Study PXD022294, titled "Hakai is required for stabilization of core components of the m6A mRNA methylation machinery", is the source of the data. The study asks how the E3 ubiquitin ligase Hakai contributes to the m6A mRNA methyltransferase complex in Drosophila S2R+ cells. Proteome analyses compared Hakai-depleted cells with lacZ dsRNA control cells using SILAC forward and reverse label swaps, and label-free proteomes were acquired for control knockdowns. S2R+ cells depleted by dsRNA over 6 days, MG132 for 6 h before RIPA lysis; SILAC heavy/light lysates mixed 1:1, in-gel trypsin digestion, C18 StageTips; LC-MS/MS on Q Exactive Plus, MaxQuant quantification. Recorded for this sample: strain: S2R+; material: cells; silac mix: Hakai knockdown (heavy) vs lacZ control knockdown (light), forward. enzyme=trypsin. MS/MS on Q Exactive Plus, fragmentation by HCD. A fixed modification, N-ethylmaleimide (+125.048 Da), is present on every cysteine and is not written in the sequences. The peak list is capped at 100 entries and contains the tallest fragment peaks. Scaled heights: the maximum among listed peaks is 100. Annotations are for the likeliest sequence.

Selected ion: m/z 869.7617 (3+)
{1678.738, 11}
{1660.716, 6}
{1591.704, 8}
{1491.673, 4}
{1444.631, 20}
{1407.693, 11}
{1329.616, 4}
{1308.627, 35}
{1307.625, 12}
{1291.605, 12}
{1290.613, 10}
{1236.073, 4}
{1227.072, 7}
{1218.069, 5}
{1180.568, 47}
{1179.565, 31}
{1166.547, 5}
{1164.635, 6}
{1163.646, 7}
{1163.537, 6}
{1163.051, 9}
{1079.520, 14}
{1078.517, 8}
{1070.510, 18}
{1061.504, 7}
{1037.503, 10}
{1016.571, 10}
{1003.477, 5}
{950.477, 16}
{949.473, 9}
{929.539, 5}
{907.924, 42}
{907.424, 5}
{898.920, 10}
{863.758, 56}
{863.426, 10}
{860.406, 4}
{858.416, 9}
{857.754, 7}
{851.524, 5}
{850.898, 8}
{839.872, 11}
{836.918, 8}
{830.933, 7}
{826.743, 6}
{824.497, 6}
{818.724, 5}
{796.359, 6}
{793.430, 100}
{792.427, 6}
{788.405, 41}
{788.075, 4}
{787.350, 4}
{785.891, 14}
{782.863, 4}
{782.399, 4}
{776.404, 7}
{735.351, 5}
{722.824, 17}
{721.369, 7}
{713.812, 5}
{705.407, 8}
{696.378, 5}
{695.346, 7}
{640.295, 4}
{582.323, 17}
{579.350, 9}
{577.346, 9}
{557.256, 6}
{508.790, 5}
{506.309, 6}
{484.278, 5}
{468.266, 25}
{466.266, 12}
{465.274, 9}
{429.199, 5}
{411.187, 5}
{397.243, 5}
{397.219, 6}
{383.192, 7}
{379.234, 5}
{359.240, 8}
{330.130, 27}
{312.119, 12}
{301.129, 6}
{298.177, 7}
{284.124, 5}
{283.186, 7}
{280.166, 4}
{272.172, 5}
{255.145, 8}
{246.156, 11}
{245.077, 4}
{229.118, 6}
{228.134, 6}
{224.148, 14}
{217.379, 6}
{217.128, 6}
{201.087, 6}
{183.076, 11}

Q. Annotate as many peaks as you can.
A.
224.148 int(SK[Label:13C(6)15N(2)])
229.118 int(LD)
245.077 b2
283.186 y2
383.192 int(PLDG)
397.219 b6++
411.187 int(R[Label:13C(6)15N(4)]ED)
465.274 y8++
468.266 y4
508.790 y9++
582.323 y10++
696.378 y6
713.812 b11-H2O++
721.369 y12++
722.824 b11++
776.404 b6-NH3
785.891 y13++
787.350 b12-H2O++
788.405 y19+++
793.430 b6
796.359 b12++
826.743 y20+++
839.872 b13++
863.758 parent-H2O+++
898.920 b14-H2O++
907.924 b14++
929.539 y8
1016.571 y9
1037.503 b8
1061.504 b17-H2O++
1070.510 b17++
1163.051 b19++
1163.646 y10
1166.547 b9
1218.069 b20-H2O++
1227.072 b20++
1329.616 b10
1444.631 b11
1591.704 b12
1660.716 b13-H2O
1678.738 b13

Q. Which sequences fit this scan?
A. EDFK[Label:13C(6)15N(2)]VR[Label:13C(6)15N(4)]EDEYDFSK[Label:13C(6)15N(2)]PLDGQQK[Label:13C(6)15N(2)] - 99%